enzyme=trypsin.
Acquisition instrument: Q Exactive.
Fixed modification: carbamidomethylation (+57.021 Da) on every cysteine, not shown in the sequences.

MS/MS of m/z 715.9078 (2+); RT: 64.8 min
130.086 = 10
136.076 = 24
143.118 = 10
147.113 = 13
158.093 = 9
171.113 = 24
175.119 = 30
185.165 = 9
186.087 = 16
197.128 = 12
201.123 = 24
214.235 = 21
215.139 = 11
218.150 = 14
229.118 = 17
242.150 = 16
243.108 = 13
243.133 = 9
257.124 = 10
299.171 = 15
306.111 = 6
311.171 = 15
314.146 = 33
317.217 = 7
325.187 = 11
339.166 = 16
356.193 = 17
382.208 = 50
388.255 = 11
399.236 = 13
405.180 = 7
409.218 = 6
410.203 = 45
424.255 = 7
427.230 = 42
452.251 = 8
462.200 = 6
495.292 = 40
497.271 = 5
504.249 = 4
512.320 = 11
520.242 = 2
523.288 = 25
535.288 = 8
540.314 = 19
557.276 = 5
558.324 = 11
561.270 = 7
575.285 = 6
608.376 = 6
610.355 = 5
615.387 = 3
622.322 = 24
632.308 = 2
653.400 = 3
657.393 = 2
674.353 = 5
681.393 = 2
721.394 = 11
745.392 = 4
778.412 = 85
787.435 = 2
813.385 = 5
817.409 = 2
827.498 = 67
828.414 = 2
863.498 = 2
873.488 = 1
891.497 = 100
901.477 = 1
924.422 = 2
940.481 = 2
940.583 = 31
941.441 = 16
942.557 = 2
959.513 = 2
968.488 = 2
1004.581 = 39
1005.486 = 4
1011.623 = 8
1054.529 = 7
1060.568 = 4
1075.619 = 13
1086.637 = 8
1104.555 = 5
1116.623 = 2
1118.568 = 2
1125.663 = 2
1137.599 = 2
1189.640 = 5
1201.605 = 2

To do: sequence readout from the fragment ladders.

The uncharged mass of the precursor at m/z 715.9078 (2+) is 1429.801 Da.

Beginning at water plus a proton (19.018), read the y ions from the C-terminus:
y1 147.113: +128.095 = K
y2 218.150: +71.037 = A
y3 317.217: +99.067 = V
y4 388.255: +71.038 = A
y5 535.288: +147.033 = M(+15.99)
y6 622.322: +87.034 = S
y7 721.394: +99.072 = V
y8 778.412: +57.018 = G
y9 891.497: +113.085 = L/I
y10 1004.581: +113.084 = L/I
y11 1075.619: +71.038 = A
Intact peptide (MH+) less the final y ion: 355.19 = a stretch of undetermined residues

b ions: N-terminus first, starting mass one proton (1.007):
b2 171.113: +170.106 = perhaps A + V, or G + L/I (order unknown)
b3 242.150: +71.037 = A
b4 356.193: +114.043 = N
b5 427.230: +71.037 = A
b6 540.314: +113.084 = L/I
b7 653.400: +113.086 = L/I

Putting the steps together: {170.106}ANALLGVSM[+15.9949]AVAK. This is not a full sequence. Read L as L or I.

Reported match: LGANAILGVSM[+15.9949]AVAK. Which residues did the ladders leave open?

170.106: LG, 170.106 by calculation
Total: 1429.796 Da calculated, 1429.801 Da from the precursor.

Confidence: secure, 99%
Labelled peaks:
130.086	y1-17
143.118	a2
147.113	y1
158.093	int(AN-28)
171.113	b2
186.087	int(AN)
201.123	y2-17
218.150	y2
242.150	b3
243.108	int(GAN)
257.124	int(ANA)
299.171	int(NAI)
306.111	int(SM[+15.9949]A)
314.146	int(GANA)
317.217	y3
339.166	b4-17
356.193	b4
388.255	y4
399.236	a5
405.180	int(VSM[+15.9949]A)
409.218	b5-18
410.203	b5-17
427.230	b5
512.320	a6
523.288	b6-17
535.288	y5
540.314	b6
558.324	y6-64
622.322	y6
653.400	b7
657.393	y7-64
721.394	y7
778.412	y8
827.498	y9-64
873.488	y9-18
891.497	y9
940.583	y10-64
1004.581	y10
1011.623	y11-64
1075.619	y11
1125.663	y12-64